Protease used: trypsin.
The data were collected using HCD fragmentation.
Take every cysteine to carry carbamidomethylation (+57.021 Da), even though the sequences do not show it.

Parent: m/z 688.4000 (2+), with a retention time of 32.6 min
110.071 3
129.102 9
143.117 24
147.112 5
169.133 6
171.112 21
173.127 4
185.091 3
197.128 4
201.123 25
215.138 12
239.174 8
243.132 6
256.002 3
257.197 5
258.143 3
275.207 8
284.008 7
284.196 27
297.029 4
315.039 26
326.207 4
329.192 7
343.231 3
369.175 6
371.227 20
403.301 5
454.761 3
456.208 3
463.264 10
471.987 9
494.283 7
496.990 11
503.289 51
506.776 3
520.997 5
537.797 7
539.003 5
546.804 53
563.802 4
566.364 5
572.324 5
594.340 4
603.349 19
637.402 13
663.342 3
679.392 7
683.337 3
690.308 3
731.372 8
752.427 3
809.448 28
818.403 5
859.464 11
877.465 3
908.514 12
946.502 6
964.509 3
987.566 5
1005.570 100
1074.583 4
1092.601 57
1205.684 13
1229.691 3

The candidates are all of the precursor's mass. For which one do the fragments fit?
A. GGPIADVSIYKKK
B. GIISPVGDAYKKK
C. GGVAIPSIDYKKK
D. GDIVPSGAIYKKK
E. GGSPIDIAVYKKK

The answer is B. A count of matched b and y ions gives 5 for A, 19 for B, 5 for C, 5 for D and 5 for E.

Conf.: 99%
Assigned peaks: y1 +K at 147.11; y2 +K at 275.21; y3 +K at 403.30; y4 +Y at 566.36; y5 +A at 637.40; y6 +D at 752.43; y7 +G at 809.45; y8 +V at 908.51; y8++ at 454.76; y9 +P at 1005.57; y9++ at 503.29; y10 +S at 1092.60; y10++ at 546.80; y11 +I at 1205.68; y11++ at 603.35; b2 +GI at 171.11; b3 +I at 284.20; b4 +S at 371.23; b12 at 1229.69; y1-H2O at 129.10; y2-H2O at 257.20; y9-H2O at 987.57; y9-H2O++ at 494.28; y10-H2O at 1074.58; y10-H2O++ at 537.80; y11-H2O++ at 594.34; a2 at 143.12; a4 at 343.23; prec-H2O++ at 679.39; internal-PV-CO at 169.13; internal-IS-CO at 173.13; internal-SP at 185.09; internal-PV at 197.13; internal-IS at 201.12; internal-PVGD at 369.18